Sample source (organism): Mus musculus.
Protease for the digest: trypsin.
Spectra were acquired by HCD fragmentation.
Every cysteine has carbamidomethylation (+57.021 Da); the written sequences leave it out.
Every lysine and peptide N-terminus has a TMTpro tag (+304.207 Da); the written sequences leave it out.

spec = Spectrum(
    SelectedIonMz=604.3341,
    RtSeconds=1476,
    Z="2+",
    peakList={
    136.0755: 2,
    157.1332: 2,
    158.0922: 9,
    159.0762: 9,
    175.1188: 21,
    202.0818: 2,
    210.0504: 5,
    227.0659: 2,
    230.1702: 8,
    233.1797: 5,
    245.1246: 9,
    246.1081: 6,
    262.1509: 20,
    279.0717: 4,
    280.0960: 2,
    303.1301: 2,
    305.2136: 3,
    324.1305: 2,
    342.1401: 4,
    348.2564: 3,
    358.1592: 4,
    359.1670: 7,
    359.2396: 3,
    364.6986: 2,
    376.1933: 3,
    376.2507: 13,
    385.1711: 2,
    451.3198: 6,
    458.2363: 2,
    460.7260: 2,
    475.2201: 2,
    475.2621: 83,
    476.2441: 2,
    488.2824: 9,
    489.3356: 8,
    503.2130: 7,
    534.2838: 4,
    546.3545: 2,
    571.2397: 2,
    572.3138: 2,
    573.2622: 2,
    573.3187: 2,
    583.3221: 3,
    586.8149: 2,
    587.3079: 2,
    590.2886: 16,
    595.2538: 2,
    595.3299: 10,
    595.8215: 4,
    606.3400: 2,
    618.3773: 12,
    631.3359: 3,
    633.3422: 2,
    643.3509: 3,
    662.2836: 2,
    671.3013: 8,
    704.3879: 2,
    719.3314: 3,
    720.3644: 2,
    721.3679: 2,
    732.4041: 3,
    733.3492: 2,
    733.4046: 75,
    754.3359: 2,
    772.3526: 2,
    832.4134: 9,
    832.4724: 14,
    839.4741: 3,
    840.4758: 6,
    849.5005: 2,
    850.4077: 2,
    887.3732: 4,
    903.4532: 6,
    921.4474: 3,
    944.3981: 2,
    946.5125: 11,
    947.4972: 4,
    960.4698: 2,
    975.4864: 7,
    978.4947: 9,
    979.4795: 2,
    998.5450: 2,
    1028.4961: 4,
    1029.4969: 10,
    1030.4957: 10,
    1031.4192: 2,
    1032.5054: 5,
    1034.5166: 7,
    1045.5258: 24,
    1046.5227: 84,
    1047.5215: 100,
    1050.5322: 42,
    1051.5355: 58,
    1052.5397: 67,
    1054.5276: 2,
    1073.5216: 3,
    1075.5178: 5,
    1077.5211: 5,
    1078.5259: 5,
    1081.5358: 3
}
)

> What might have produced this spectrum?
ALEDVNSR
Posterior probability: 99%

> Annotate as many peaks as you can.
y1-NH3+ (158.0922), y1+ (175.1188), y2-NH3+ (245.1246), y2+ (262.1509), cleaved tag (305.2136), a1+ (348.2564), LED internal (358.1592), y3-NH3+ (359.1670), y3+ (376.1933), b1+ (376.2507), y4-NH3+ (458.2363), y4+ (475.2621), b2+ (489.3356), y5-NH3+ (573.2622), y5+ (590.2886), parent-H2O++ (595.3299), parent-NH3++ (595.8215), b3+ (618.3773), y6+ (719.3314), b4+ (733.4046), y7+ (832.4134), b5+ (832.4724), b6+ (946.5125)

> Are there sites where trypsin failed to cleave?
Missed cleavages: none.

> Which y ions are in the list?
y1, y2, y3, y4, y5, y6 and y7.

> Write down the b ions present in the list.
b1, b2, b3, b4, b5 and b6.